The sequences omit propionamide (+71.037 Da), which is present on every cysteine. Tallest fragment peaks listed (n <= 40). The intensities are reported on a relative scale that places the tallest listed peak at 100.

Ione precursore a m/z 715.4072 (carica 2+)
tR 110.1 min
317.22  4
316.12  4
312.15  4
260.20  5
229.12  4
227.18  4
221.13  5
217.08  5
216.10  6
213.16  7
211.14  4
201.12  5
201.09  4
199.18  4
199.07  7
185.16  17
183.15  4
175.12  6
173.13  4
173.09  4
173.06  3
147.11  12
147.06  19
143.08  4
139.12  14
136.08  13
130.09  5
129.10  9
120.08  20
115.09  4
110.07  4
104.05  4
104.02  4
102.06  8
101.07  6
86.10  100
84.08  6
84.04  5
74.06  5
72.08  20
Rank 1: ESLCQAALGLILK
ID confidence: probable
Alternatives: -
Modifications: only the fixed ones
Precursor error: -0.8 ppm
Explained intensity: 46%
Bond coverage: 3 of 12
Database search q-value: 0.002
From protein: Methylcrotonoyl-CoA carboxylase subunit alpha, mitochondrial (MCCC1, Q96RQ3)
Peaks accounted for: y(1) 147.11, y(2) 260.20, b(2) 217.08, y(1)-H2O 129.10, y(1)-NH3 130.09, b(2)-H2O 199.07, b(3)-H2O 312.15, a(1) 102.06, immonium E-H2O 84.04, immonium K-NH3 84.08, immonium L/I 86.10, immonium Q 101.07

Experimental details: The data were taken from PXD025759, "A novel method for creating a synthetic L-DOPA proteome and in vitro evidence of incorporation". Organism of origin: Homo sapiens. The sample: strain: SH-SY5Y; material: cell lysate tryptic digest (pooled, untreated cells); treatment: none (unconverted control digest); dose: none. Digest: trypsin. Instrument of acquisition: Q Exactive.